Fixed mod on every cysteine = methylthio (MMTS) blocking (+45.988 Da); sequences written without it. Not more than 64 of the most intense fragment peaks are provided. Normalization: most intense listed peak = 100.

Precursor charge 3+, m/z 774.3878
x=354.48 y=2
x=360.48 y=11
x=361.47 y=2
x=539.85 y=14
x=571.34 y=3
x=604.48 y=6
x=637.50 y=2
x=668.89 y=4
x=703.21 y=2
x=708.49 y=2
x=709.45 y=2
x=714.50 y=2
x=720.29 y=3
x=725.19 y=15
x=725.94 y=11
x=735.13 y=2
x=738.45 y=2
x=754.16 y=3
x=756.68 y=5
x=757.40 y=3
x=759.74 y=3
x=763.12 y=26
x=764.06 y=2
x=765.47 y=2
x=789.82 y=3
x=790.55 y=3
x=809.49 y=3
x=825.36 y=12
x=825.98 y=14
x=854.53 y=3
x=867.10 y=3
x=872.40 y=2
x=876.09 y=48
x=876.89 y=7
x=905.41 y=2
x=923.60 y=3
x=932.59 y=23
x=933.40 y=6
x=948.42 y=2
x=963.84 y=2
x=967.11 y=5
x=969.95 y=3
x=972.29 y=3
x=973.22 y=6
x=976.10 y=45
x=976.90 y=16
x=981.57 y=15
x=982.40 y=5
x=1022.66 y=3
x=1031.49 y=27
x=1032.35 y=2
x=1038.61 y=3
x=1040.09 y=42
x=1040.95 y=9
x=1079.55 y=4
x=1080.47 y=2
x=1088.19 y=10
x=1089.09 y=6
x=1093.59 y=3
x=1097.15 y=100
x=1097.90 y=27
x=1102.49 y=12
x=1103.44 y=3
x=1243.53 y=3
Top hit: KNQSLTAELEEIRGNYDNAR (prob. 0.99)
Theoretical neutral mass: 2320.1408 Da | Error: +0.4 ppm | Intensity explained: 59% | Backbone bonds with an ion: 14 of 19 | Protein match: Paramyosin (BEMITA_LOCUS10627, A0A9P0AHT2)
Labelled peaks:
1097.15  y19++
876.09  y15++
976.10  y17++
1040.09  y18++
1031.49  y18-NH3++ or y18-H2O++
932.59  y16++
981.57  b17++
539.85  y9++
825.36  y14++
1088.19  y19-H2O++
604.48  y10++
668.89  y11++
809.49  y7
1038.61  b18++
789.82  y13++
571.34  b5
854.53  b8-H2O
1243.53  b11
948.42  y8-NH3
872.40  b8

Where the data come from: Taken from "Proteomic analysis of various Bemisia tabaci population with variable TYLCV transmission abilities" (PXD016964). The sample was prepared from Bemisia tabaci. The sample: material: whole adult insects; medium: cotton seedlings. Protease: trypsin. The mass spectrometer used for acquisition was LTQ Orbitrap Velos. Fragments were measured at unit resolution, so match them within 0.5 m/z.